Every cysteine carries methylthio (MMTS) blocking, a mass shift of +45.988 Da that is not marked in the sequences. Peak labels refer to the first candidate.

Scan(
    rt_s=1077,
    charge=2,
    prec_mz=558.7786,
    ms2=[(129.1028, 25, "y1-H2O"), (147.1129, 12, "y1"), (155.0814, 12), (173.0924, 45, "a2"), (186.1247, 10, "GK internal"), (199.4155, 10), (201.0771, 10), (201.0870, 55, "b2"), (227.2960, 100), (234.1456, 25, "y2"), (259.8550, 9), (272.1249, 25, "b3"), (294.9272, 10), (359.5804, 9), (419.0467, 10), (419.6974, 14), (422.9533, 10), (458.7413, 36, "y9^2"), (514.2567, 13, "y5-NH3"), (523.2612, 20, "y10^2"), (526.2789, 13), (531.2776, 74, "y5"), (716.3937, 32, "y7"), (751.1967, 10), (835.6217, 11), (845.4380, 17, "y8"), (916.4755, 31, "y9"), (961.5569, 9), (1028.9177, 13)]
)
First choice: AEAEGKPAESK
Estimated probability: 0.99
PTMs: none
Error: -2.9 ppm
Explained intensity: 63%
Backbone bonds with an ion: 7 of 10
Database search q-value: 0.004
Measured neutral mass: 1115.543 Da

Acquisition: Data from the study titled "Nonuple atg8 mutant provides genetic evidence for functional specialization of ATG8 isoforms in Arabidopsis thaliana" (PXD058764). Sample source (organism): Arabidopsis thaliana. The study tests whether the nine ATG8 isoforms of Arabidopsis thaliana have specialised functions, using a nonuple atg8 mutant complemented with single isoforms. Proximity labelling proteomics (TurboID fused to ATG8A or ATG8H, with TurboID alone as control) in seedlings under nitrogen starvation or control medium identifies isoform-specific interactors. Experimental condition: strain: Col-0; material: seedlings, 7-day-old; extract: streptavidin pull-down of biotinylated proteins, on-bead trypsin digest. Cleavage enzyme: trypsin. Which instrument and fragmentation? Orbitrap Exploris 480 and HCD.